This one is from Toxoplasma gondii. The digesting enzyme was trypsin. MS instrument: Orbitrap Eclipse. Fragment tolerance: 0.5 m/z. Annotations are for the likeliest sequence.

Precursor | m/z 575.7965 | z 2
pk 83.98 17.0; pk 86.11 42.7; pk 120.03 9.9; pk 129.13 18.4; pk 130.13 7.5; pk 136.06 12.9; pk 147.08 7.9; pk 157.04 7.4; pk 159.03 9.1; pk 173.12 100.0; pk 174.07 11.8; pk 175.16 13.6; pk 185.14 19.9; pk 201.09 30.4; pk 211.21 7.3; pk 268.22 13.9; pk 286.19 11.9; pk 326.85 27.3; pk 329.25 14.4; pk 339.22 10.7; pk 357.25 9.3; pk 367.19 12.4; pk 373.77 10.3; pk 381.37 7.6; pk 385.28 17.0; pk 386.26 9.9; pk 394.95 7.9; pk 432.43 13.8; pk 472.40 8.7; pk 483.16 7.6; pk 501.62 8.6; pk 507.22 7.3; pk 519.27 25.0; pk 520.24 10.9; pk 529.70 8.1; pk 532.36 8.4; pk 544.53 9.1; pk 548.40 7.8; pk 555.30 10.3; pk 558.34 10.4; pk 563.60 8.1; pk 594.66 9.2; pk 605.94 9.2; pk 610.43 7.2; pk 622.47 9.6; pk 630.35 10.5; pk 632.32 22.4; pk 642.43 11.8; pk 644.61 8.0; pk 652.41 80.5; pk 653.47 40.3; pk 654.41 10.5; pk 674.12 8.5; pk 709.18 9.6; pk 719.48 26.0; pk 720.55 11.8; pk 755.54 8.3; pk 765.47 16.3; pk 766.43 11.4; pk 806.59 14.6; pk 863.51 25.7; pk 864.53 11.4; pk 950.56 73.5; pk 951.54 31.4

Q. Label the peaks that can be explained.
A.
175.16,y1
806.59,y7
863.51,y8
950.56,y9
532.36,y10++
201.09,b2
157.04,y1-H2O
394.95,y7-H2O++
173.12,a2
519.27,y4 or b6
632.32,b7 or y5
719.48,y6 or b8
86.11,imm L/I
159.03,imm W
864.53,y8 M+1
951.54,y9 M+1

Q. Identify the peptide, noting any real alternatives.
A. SLSGSSISAWR - 0.99

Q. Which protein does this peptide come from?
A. Uncharacterized protein (TGME49_312420, S8EY22), residues 48 to 58.

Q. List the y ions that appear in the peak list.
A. y1, y7, y8, y9 and y10.